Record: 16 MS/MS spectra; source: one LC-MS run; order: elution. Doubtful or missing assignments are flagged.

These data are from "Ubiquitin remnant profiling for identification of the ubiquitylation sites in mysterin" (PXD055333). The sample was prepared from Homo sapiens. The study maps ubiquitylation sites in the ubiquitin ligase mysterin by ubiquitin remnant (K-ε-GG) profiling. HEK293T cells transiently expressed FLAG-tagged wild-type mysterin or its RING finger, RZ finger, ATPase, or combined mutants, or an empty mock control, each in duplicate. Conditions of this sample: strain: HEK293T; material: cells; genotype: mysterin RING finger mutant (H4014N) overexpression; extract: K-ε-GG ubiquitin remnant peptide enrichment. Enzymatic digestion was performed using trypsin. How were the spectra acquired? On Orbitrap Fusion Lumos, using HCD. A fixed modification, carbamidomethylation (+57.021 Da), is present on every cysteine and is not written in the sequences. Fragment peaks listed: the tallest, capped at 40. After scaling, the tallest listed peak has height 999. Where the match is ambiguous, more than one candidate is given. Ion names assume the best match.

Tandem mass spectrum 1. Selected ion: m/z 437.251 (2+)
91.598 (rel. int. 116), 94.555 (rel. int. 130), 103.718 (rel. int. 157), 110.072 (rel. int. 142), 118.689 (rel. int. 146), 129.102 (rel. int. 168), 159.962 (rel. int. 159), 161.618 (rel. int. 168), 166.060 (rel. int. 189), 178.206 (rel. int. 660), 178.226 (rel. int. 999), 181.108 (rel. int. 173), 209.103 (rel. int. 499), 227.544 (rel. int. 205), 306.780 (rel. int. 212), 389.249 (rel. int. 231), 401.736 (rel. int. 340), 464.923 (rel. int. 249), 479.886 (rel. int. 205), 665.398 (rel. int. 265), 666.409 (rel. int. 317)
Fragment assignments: y(5) = 665.398, y(6)^2 +H = 401.736, b(2) +AH = 209.103, y(1)-18 = 129.102, a(2) = 181.108, H immonium = 110.072
Call: AHKYNLK
Match confidence: 80%
Could also be: something unlisted, 20%
Observed mass: 872.487 Da

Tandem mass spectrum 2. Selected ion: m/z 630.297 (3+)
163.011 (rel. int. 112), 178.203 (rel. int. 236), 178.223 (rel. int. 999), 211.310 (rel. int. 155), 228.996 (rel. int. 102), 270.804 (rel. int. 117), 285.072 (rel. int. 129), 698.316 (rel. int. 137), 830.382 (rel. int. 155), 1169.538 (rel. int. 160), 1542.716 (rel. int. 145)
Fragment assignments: y(9) = 1169.538, b(10)^2 = 698.316
Call: QWK[GG]YDGEM[Oxidation]LNRYR
Match confidence: 60%
Could also be: something unlisted, 40%
Observed mass: 1887.869 Da

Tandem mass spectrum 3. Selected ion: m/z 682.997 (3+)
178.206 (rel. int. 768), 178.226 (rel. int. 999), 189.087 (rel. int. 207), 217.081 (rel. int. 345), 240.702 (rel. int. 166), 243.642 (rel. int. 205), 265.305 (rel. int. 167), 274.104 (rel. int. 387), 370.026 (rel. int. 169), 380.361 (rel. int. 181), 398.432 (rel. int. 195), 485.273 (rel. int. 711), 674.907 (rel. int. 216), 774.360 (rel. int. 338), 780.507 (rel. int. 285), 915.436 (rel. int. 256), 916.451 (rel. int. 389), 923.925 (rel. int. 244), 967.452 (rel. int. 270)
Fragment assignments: y(5) = 485.273, y(13)^2 = 774.360, b(2) +SE = 217.081, b(3) +G = 274.104, a(2) = 189.087
Call: SEGLITEK[GG]CSSQQPPGSK
Match confidence: 90%
Modifications: a diglycine remnant of ubiquitin on K8
Bonds covered: 4 of 17
Observed mass: 2045.969 Da

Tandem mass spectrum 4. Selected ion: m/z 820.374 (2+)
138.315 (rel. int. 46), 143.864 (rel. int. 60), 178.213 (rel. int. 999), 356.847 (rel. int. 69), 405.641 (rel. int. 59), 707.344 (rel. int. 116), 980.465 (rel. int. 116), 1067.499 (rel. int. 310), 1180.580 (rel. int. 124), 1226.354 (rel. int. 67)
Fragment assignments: y(5) = 707.344, y(7) +CI = 980.465, y(8) +S = 1067.499, y(9) +L = 1180.580
Call: ADGDTLSCICGK[GG]TK
Match confidence: 85%
Could also be: something unlisted, 15%
Modifications: a diglycine remnant of ubiquitin on K12
Bonds covered: 4 of 13
Observed mass: 1638.733 Da

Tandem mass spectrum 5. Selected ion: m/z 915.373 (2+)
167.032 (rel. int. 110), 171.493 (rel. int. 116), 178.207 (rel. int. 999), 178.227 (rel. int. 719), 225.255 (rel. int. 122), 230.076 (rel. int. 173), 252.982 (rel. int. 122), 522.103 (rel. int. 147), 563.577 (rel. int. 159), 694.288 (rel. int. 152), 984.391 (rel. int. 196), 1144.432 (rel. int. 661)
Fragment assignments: y(8) = 984.391, y(9) +C = 1144.432, b(2) +ND = 230.076
Call: NDDVK[GG]CFCCDGGLR
Match confidence: 60%
Could also be: something unlisted, 40%
Observed mass: 1828.731 Da

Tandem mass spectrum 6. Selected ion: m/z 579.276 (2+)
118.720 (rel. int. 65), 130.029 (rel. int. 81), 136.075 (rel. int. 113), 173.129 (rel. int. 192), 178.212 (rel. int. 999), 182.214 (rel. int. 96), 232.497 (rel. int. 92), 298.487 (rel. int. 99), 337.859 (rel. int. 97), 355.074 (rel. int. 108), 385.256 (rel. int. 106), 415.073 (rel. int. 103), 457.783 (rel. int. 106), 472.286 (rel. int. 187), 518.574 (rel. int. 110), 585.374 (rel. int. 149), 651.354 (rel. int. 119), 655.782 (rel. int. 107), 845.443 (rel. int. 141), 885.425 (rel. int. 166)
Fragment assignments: y(4) = 651.354, y(6) +SM[Oxidation] = 885.425
Call: [Acetyl]-MVSM[Oxidation]SFK[GG]R
Match confidence: 90%
Modifications: acetylation on the N-terminus, oxidation on M4 and a diglycine remnant of ubiquitin on K7
Bonds covered: 2 of 7
Observed mass: 1156.537 Da

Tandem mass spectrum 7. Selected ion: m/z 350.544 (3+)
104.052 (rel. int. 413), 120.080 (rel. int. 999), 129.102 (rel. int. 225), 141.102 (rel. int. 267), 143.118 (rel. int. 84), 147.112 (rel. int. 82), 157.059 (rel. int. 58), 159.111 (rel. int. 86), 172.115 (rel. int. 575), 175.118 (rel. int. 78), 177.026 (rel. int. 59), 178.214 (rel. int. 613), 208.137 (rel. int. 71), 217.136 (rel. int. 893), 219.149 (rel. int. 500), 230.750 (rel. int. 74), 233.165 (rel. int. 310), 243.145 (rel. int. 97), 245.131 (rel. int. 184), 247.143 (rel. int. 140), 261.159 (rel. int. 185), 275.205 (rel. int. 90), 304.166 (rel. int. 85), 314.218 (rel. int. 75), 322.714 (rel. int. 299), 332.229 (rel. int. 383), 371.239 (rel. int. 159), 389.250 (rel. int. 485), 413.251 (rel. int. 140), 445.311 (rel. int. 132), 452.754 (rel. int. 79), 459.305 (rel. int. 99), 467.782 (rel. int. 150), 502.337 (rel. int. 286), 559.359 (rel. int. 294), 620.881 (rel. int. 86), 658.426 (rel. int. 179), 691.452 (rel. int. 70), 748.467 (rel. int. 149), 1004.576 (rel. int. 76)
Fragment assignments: y(1) +K = 147.112, y(2) +K[GG] = 389.250, y(3) +I = 502.337, y(4) +G = 559.359, y(5) +V = 658.426, b(2) +MI = 245.131, y(1)-18 = 129.102, y(2)-18 = 371.239, a(2) = 217.136, internal-FV-28 = 219.149, internal-IF-28 = 233.165, internal-FV = 247.143, internal-IF = 261.159, internal-FVG = 304.166, internal-GIK[GG] = 413.251, M immonium = 104.052, F immonium = 120.080
Call: MIFVGIK[GG]K
Match confidence: 98%
Modifications: a diglycine remnant of ubiquitin on K7
Bonds covered: 6 of 7
Observed mass: 1048.610 Da

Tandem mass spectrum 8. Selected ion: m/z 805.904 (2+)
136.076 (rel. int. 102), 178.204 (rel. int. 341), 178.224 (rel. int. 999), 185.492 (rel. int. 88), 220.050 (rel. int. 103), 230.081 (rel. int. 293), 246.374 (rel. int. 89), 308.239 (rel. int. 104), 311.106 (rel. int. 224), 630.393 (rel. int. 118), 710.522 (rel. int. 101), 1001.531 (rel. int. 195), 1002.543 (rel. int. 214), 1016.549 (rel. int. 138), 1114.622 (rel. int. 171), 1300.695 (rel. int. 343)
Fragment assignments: y(4) = 630.393, y(7) +NQE = 1001.531, y(8) +I = 1114.622, y(9) +W = 1300.695, b(2) +YM[Oxidation] = 311.106, Y immonium = 136.076
Call: YM[Oxidation]WINQELK[GG]QK
Match confidence: 80%
Could also be: YM[Oxidation]WINQELKQK[GG], 10%
Localization is not certain.
Observed mass: 1609.793 Da

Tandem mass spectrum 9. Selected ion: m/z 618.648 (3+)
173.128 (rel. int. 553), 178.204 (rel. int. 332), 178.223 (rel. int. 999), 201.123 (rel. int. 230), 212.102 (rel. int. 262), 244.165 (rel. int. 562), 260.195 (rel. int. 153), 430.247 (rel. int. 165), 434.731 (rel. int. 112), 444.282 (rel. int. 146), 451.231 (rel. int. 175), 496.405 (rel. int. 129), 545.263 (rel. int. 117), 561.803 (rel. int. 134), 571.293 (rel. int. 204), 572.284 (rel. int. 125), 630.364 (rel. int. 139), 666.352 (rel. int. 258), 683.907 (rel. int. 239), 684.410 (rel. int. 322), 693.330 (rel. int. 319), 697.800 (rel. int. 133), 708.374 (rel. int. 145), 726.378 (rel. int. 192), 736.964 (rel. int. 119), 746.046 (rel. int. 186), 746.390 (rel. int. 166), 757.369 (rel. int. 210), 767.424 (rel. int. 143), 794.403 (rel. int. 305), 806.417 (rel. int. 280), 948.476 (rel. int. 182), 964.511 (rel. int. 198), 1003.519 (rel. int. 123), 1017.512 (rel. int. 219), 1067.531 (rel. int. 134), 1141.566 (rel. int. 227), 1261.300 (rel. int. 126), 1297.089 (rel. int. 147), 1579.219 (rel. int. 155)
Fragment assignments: y(2) +PK = 244.165, y(4) +WD = 545.263, b(4) = 451.231, b(7) +AGN = 693.330, b(8) +I = 806.417, b(10) +NF = 1067.531
Call: [Acetyl]-TAVHAGNINFK[GG]WDPK
Match confidence: 90%
Modifications: acetylation on the N-terminus and a diglycine remnant of ubiquitin on K11
Bonds covered: 6 of 14
Observed mass: 1852.922 Da

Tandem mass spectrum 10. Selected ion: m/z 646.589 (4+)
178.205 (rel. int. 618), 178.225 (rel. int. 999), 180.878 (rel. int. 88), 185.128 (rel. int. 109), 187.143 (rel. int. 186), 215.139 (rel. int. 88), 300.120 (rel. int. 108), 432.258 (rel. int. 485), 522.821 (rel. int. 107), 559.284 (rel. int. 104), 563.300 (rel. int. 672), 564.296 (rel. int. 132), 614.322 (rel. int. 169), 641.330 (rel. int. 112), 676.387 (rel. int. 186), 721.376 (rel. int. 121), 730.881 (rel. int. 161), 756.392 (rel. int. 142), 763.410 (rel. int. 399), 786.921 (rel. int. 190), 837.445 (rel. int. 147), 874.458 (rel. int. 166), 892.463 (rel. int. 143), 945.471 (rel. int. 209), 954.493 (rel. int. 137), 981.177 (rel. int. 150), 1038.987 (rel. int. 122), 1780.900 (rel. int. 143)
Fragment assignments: y(4) = 432.258, y(5) +M = 563.300, y(6) +L = 676.387, y(7) +S = 763.410, y(8) +E = 892.463, b(17)^2 = 954.493, y(8)-18 = 874.458, b(13)-17^2 = 730.881, b(14)-18^2 = 786.921, b(15)-18^2 = 837.445, b(17)-18^2 = 945.471, internal-LA = 185.128, internal-TI = 215.139
Call: K[GG]TTKESLAQTSSTITESLMGISR
Match confidence: 35%
Could also be: KTTK[GG]ESLAQTSSTITESLMGISR, 25%; something unlisted, 40%
Localization is not certain.
Observed mass: 2582.327 Da

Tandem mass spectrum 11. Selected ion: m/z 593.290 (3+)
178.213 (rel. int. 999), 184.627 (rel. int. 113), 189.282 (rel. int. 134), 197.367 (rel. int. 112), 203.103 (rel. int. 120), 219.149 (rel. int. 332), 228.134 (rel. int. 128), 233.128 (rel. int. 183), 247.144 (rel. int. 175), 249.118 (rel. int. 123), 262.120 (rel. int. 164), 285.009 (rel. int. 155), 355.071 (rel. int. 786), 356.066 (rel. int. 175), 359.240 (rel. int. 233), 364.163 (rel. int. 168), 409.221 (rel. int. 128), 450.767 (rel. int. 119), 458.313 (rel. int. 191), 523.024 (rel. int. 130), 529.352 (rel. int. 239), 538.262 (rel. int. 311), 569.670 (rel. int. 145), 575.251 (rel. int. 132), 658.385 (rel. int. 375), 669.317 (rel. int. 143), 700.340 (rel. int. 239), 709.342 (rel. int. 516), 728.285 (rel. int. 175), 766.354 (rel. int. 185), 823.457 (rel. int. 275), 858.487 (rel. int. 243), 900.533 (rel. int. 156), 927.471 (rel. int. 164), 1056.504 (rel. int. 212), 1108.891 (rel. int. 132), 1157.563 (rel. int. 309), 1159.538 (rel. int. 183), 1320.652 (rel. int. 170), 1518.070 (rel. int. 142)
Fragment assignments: y(3) +FSR = 409.221, y(4) +E = 538.262, y(6) +FK[GG] = 927.471, y(7) +E = 1056.504, y(8) +T = 1157.563, y(10)^2 +PY = 709.342, y(11)^2 +N = 766.354, b(2) +VF = 247.144, y(10)-18^2 = 700.340, a(2) = 219.149
Call: VFNPYTEFK[GG]EFSR
Match confidence: 99%
Modifications: a diglycine remnant of ubiquitin on K9
Bonds covered: 7 of 12
Observed mass: 1776.848 Da

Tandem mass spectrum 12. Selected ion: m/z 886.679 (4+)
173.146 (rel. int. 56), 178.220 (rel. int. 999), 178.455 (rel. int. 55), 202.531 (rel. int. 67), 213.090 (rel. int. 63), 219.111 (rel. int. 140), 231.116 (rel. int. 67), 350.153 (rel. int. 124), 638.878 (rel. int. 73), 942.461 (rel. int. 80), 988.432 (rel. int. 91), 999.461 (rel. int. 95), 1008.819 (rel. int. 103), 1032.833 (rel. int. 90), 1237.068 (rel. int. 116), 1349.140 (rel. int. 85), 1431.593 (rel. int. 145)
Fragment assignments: y(9) = 999.461, y(13) = 1431.593, y(27)^3 = 1008.819, b(2) +FA = 219.111, b(3) +M = 350.153
Call: FAMVAPDVQIEDGK[GG]GTILISSEEGETEANNHK
Match confidence: 60%
Could also be: something unlisted, 40%
Observed mass: 3542.687 Da

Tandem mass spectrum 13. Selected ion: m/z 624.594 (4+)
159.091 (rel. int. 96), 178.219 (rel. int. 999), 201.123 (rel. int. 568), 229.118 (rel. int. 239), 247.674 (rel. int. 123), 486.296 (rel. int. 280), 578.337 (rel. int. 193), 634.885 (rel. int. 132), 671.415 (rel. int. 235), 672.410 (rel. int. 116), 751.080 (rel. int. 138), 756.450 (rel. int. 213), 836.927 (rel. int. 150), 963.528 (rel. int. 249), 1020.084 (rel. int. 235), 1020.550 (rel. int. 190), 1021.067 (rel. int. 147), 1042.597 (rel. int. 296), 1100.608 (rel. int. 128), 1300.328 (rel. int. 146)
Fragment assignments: y(4) = 486.296, y(6) +GK = 671.415, y(10) = 1042.597, y(11)^2 +I = 578.337, y(12)^2 +L = 634.885, y(16)^2 = 963.528, y(17)^2 +L = 1020.084, b(2) +VE = 229.118, a(2) = 201.123, W immonium = 159.091
Call: VEEVLNDWK[GG]LIGNSLGKPLEK
Match confidence: 90%
Modifications: a diglycine remnant of ubiquitin on K9
Bonds covered: 8 of 20
Observed mass: 2494.347 Da

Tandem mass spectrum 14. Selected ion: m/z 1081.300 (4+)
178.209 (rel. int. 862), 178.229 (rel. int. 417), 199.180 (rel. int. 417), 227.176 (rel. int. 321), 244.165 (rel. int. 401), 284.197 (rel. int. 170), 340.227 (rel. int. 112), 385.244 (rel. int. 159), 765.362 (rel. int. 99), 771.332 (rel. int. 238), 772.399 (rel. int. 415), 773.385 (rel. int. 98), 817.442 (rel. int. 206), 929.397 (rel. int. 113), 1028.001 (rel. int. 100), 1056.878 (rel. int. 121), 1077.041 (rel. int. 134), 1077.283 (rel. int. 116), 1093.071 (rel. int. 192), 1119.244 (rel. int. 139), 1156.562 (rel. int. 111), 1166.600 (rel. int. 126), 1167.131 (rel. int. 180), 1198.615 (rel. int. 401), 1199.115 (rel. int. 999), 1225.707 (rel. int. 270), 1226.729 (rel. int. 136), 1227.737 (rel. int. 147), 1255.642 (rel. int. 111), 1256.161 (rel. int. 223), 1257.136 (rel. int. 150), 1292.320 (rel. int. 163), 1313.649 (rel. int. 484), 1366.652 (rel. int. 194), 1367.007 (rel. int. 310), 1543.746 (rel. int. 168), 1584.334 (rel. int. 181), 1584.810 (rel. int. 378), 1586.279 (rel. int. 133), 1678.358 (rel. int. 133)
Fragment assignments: y(2) +PK = 244.165, y(12) = 1225.707, y(21)^2 = 1255.642, y(27)^2 = 1584.334, b(2) +LL = 227.176, b(3) +G = 284.197, b(4) +T = 385.244, b(29)^3 = 1156.562, y(20)-17^2 = 1198.615, a(2) = 199.180, precursor-17^4 = 1077.041, internal-PTEEQW = 771.332, precursor-17^4 13C = 1077.283, y(20)-17^2 13C = 1199.115
Call: LLGTPTEEQWPSMTKLPDYK[GG]PYPM[Oxidation]YPATTSLVNVVPK
Match confidence: 45%
Could also be: LLGTPTEEQWPSM[Oxidation]TKLPDYK[GG]PYPMYPATTSLVNVVPK, 10%; something unlisted, 45%
Localization is not certain.
Observed mass: 4321.171 Da

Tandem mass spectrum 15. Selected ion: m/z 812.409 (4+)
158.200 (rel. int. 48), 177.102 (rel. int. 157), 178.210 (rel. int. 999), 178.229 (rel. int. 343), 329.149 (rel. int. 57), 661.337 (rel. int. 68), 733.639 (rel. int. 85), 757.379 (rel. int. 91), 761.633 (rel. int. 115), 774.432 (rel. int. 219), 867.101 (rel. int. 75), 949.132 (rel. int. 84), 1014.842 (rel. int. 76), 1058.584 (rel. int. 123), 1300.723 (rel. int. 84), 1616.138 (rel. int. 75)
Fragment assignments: y(5) = 661.337, y(6) +L = 774.432, y(9) +GQV = 1058.584, y(10) +K[GG] = 1300.723, y(25)^3 = 1014.842, a(2) = 177.102
Call: GFPTDATLDDIKEWLEDK[GG]GQVLNIQMR
Match confidence: 50%
Could also be: GFPTDATLDDIK[GG]EWLEDKGQVLNIQMR, 10%; something unlisted, 40%
Localization is not certain.
Observed mass: 3245.607 Da

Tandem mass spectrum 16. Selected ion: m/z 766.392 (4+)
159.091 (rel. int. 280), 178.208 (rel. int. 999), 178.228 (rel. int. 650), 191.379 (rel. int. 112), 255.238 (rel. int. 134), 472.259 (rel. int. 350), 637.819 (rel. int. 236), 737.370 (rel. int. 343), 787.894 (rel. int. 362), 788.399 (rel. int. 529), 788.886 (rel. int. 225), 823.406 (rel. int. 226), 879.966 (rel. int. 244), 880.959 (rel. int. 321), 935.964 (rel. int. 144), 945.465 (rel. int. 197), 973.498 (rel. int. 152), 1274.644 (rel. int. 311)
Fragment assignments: y(4) = 472.259, y(9) = 1274.644, y(9)^2 = 637.819, y(12)^2 +GAA = 737.370, y(13)^2 +T = 787.894, y(14)^2 +A = 823.406, y(15)^2 +L = 879.966, y(16)-17^2 = 935.964, W immonium = 159.091, y(13)^2 13C = 788.399
Call: ADIWSFGITAIELATGAAPYHK[GG]YPPMK
Match confidence: 60%
Could also be: something unlisted, 40%
Observed mass: 3061.539 Da